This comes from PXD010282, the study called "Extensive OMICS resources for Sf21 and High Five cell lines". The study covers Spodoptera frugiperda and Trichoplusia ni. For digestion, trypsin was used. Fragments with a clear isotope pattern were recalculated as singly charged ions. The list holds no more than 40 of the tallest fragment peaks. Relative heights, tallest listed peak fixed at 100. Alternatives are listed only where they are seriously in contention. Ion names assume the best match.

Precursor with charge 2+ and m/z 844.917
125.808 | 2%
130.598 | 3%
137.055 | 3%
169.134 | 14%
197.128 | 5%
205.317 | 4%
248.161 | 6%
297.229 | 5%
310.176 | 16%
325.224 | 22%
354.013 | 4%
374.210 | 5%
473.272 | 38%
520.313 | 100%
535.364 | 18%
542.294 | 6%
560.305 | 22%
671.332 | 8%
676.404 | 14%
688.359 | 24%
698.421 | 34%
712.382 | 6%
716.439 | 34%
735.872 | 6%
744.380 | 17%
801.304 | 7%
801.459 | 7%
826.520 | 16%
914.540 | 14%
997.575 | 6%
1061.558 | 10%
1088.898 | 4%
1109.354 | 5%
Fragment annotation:
| m/z | ion |
|---|---|
| 248.161 | y2 |
| 473.272 | y4 |
| 560.305 | y5 |
| 688.359 | y6 |
| 801.459 | y7 |
| 914.540 | y8 |
| 1061.558 | y9 |
| 744.380 | y13^2+ |
| 542.294 | y5-H2O |
| 671.332 | y6-NH3 |
| 997.575 | y9-CH4SO |
| 712.382 | y13-CH4SO^2+ |
| 735.872 | y13-NH3^2+ |
| 374.210 | M[Oxidation]LI internal |
Peptide: NSPSNQM[Oxidation]LIQSPQTK
Chance of being right: 99%
Lower-ranked matches: none found
PTMs: oxidation on M7 | Formula: C69H117N21O26S | Theoretical neutral mass: 1687.8199 Da | Intensity explained: 36% | Cleavages seen: 8 of 14 | Protein match: Uncharacterized protein LOC113498982 isoform X1 (LOC113498982, A0A7E5W497) | Position in protein: 435-449 | Organism: Trichoplusia ni | Measured neutral mass: 1687.819 Da